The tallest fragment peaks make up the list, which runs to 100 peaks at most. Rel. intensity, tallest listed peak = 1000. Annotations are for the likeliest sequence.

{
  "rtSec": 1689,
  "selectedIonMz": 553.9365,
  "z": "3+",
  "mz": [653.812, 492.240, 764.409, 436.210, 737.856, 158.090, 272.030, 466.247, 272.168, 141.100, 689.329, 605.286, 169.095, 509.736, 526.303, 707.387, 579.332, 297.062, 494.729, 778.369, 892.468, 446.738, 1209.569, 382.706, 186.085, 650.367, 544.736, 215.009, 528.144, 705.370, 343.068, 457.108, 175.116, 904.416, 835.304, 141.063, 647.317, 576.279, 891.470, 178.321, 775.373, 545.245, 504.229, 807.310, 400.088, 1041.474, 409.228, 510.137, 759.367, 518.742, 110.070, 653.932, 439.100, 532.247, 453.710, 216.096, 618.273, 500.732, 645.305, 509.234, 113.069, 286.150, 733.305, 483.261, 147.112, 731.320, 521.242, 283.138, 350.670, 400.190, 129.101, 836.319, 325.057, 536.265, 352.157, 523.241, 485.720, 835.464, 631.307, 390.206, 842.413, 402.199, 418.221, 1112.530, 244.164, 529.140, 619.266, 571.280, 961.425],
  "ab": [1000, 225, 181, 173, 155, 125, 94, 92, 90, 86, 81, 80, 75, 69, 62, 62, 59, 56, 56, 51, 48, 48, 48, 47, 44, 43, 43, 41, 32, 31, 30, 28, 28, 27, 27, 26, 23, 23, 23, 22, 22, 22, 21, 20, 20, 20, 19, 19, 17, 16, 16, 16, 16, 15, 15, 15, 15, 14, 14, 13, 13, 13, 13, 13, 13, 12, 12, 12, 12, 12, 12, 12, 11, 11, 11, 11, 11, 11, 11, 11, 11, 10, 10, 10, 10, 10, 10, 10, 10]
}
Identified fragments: y1 +R at 175.12, y3 +SQ at 390.21, y4 +W at 576.28, y5 +A at 647.32, y6 +Q at 775.37, y7 +E at 904.42, y8 +H at 1041.47, y8 2+ at 521.24, y10 +PA at 1209.57, y10 2+ at 605.29, y11 2+ +P at 653.81, y12 2+ +A at 689.33, y13 2+ +P at 737.86, y13 3+ at 492.24, b2 +NA at 186.09, b3 +P at 283.14, y2-NH3 at 286.15, y11-NH3 2+ at 645.31, a2 at 158.09, int(AP-CO) at 141.10, int(AP) at 169.10, int(SQ) at 216.10, int(PPAHE) at 532.25, imm. H at 110.07
Top hit: NAPAPPAHEQAWSQR
Estimated confidence: very strong, 99%
Modified residues: none
Error: -2.2 ppm
Backbone bonds with an ion: 11 of 14
Neutral mass: 1658.788 Da
Order not shown by the fragments: N1-A2, P6-A7, S13-Q14

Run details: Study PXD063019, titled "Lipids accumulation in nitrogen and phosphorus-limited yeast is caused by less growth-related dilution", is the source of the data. The study's record names Yarrowia lipolytica and Rhodotorula toruloides. Experimental condition: strain: IFO0880; material: cells; method: label-free data-dependent acquisition, Orbitrap Fusion Lumos. The peptides come from proteins digested with trypsin. Fragmentation: HCD.